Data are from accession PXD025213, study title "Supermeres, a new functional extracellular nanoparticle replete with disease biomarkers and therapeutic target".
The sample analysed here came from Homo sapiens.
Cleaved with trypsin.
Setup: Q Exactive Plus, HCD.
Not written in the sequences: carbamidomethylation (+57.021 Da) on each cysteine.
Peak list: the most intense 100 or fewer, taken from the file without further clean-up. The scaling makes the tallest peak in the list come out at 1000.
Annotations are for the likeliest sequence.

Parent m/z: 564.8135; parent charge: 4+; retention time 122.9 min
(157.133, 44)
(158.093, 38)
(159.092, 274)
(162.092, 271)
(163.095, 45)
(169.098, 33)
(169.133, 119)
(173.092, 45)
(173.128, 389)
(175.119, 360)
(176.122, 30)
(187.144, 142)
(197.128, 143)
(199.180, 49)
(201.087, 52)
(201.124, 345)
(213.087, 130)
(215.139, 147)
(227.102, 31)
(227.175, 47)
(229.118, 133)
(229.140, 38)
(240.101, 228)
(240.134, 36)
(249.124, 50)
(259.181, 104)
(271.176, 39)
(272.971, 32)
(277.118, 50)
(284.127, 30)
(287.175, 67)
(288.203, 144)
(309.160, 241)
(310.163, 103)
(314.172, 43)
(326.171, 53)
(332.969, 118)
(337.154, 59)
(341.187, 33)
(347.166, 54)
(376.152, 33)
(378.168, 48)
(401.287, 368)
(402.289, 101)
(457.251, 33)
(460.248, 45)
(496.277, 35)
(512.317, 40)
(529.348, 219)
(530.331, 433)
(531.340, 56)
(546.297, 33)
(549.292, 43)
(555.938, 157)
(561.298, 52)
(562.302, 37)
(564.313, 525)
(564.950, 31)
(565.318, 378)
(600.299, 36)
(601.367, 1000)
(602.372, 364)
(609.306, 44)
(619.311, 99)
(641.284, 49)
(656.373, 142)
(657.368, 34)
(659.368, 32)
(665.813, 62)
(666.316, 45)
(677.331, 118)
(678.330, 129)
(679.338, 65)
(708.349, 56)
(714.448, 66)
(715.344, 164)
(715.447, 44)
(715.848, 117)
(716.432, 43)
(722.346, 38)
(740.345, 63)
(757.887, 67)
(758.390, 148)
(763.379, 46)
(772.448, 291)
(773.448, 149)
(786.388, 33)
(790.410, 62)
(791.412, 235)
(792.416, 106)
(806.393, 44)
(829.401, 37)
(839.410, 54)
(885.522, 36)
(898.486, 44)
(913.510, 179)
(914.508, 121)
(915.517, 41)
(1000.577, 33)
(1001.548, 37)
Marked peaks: 158.09 [y1-NH3], 169.13 [a2], 175.12 [y1], 176.12 [y1 M+1], 197.13 [b2], 271.18 [y2-NH3], 288.20 [y2], 314.17 [internal IAE], 326.17 [b3], 376.15 [internal YPD], 401.29 [y3], 402.29 [y3 M+1], 496.28 [b5], 512.32 [y4-H2O], 530.33 [y4], 600.30 [b11-H2O++], 601.37 [y5], 602.37 [y5 M+1], 609.31 [b11++], 714.45 [y6], 715.34 [b13++], 715.45 [y6 M+1], 715.85 [b13++ M+1], 740.35 [b7], 763.38 [b14-NH3++], 839.41 [b8]
Leading candidate: VPEGLEDVSKYPDLIAELLR
Confidence: near certain
Modifications: none
Elemental formula: C102H166N24O33
Matched intensity: 34%
Bond coverage: 13 of 19
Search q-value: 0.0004
Order not fixed by the main ion series: V1-P2, G4-L5, E6-D7, S9-Y11, P12-D13